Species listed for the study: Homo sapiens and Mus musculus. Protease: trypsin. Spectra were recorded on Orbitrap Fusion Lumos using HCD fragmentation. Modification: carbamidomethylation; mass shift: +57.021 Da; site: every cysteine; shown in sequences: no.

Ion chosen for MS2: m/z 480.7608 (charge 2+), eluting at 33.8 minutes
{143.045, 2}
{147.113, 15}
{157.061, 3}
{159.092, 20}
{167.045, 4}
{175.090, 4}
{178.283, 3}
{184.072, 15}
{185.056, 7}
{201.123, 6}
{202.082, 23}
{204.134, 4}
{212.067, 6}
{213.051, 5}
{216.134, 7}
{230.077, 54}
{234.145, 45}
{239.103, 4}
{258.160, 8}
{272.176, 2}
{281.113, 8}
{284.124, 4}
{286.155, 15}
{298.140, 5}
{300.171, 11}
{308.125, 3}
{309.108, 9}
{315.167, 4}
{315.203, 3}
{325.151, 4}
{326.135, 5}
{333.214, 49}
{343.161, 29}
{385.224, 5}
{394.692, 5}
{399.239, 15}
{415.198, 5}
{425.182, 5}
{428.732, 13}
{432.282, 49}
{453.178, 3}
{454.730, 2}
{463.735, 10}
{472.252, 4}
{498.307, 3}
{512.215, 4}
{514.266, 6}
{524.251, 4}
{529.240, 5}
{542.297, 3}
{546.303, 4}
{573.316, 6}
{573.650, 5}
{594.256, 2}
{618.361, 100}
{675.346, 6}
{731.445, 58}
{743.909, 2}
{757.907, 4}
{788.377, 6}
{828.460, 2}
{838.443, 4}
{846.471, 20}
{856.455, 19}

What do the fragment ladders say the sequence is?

Precursor record: m/z 480.7608 | charge 2+ | neutral mass 959.507 Da.

y ladder, starting at 19.018 for water plus a proton, read from the C-terminus:
y1 147.113: +128.095 = K
y2 234.145: +87.032 = S
y3 333.214: +99.069 = V
y4 432.282: +99.068 = V
y5 618.361: +186.079 = W
y6 731.445: +113.084 = L/I
y7 846.471: +115.026 = D
Delta (MH+ - last y): 114.04 = N

b ladder as read from the N-terminus, with a proton (1.007) as the base:
b2 230.077: +229.070 = possibly D + N
b3 343.161: +113.084 = L/I
b4 529.240: +186.079 = W

Peptide: NDLWVVSK | calculated mass: 959.508 Da. The steps do not tell L from I, so the letters chosen there are not shown by the ladders.

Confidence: 0.99
Marked peaks:
| m/z | ion |
|---|---|
| 147.113 | y1 |
| 159.092 | imm(W) |
| 202.082 | a2 |
| 212.067 | b2-H2O |
| 213.051 | b2-NH3 |
| 216.134 | y2-H2O |
| 230.077 | b2 |
| 234.145 | y2 |
| 258.160 | int. WV-CO |
| 272.176 | int. LW-CO |
| 286.155 | int. WV |
| 300.171 | int. LW |
| 315.167 | a3 |
| 315.203 | y3-H2O |
| 325.151 | b3-H2O |
| 326.135 | b3-NH3 |
| 333.214 | y3 |
| 343.161 | b3 |
| 385.224 | int. WVV |
| 399.239 | int. LWV |
| 415.198 | int. DLW |
| 432.282 | y4 |
| 472.252 | precursor-NH3^2+ |
| 498.307 | int. LWVV |
| 512.215 | b4-NH3 |
| 514.266 | int. DLWV |
| 529.240 | b4 |
| 618.361 | y5 |
| 731.445 | y6 |
| 828.460 | y7-H2O |
| 846.471 | y7 |